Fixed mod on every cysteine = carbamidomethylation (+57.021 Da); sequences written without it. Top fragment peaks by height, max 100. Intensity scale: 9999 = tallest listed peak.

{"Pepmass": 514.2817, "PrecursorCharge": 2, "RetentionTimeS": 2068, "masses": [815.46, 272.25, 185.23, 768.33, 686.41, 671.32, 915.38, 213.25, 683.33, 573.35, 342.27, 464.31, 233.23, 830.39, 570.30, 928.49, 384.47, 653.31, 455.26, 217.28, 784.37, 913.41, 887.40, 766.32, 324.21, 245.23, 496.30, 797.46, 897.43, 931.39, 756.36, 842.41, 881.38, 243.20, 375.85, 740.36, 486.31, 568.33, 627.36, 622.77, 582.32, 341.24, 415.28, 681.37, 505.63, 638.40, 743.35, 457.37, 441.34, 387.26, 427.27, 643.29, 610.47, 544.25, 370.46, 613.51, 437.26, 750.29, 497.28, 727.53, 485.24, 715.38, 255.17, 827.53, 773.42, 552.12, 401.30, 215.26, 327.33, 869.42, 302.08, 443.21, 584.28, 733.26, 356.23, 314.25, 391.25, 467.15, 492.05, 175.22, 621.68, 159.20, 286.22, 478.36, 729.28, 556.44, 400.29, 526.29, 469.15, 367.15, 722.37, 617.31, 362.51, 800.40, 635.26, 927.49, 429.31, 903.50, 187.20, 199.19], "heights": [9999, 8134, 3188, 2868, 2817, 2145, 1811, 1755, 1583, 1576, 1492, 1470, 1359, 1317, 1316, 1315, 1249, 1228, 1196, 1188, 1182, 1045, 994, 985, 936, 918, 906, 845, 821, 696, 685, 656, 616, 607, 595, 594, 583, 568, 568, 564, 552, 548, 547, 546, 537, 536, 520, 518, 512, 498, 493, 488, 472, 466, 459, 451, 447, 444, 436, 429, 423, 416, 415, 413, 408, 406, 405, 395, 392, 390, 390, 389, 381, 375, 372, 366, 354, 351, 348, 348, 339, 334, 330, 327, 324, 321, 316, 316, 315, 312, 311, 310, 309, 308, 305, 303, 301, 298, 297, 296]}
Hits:
- VIELWDPR, probability 0.99
Mods: none
Elemental formula: C48H74N12O13
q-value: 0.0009
What each peak is: 175.22 -> y1+ | 272.25 -> y2+ | 387.26 -> y3+ | 573.35 -> y4+ | 686.41 -> y5+ | 815.46 -> y6+ | 928.49 -> y7+ | 213.25 -> b2+ | 342.27 -> b3+ | 455.26 -> b4+ | 756.36 -> b6+ | 255.17 -> y2-NH3+ | 797.46 -> y6-H2O+ | 324.21 -> b3-H2O+ | 185.23 -> a2+ | 314.25 -> a3+ | 159.20 -> immonium W

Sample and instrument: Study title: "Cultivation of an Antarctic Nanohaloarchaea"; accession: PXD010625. Proteolysis: trypsin. The measurements were made on Orbitrap Fusion Lumos. Fragment masses are of low resolution, good to about 0.5 m/z.